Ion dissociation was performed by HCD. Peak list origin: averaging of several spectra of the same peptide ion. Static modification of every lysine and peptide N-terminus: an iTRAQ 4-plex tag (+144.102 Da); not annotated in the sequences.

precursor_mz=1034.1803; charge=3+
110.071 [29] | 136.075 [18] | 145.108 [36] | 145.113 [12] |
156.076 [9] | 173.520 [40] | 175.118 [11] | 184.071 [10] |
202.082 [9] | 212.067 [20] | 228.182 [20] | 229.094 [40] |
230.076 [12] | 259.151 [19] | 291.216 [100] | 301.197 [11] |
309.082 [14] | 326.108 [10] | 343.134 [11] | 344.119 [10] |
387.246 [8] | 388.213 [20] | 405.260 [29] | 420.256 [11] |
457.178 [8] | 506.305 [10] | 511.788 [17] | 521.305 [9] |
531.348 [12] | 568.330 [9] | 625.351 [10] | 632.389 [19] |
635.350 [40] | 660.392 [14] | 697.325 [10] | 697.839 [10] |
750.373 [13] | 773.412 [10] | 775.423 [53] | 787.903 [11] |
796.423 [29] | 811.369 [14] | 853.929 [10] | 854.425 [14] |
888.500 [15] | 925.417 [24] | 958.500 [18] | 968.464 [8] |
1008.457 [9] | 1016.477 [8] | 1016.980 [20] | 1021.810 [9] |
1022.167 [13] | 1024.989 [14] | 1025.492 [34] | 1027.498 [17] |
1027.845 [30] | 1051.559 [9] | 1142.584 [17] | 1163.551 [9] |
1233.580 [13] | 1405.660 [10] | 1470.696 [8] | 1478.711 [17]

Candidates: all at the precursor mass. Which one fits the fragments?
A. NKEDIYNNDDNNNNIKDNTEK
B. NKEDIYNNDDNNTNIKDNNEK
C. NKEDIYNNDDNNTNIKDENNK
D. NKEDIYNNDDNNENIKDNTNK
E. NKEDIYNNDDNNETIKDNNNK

A, NKEDIYNNDDNNNNIKDNTEK. A count of matched b and y ions gives 23 for A, 16 for B, 16 for C, 17 for D and 16 for E.

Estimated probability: 0.99
Peak annotations: y1 291.216, b4 775.423, NN internal 229.094, y4 635.350, whole tag 145.108, y15^2+ 1025.492, y11^2+ 796.423, b4^2+ 388.213, y15-17^2+ 1016.980, a3 632.389, b1 259.151, imm Y 136.075, y6^2+ 511.788, b5 888.500, y12^2+ M+1 854.425, b3 660.392, b17^2+ 1233.580, y5 750.373, b2 531.348, ND internal 230.076, y11-17^2+ 787.903, NNN internal 343.134, y2 420.256, b20^2+ 1405.660, y8^2+ 625.351, b9^2+ 697.839, NND internal 344.119, y12^2+ 853.929, y17^2+ 1163.551, b6 1051.559, ND-28 internal 202.082, y7^2+ 568.330, y3 521.305, y14^2+ 968.464, NNNN internal 457.178, y15-18^2+ 1016.477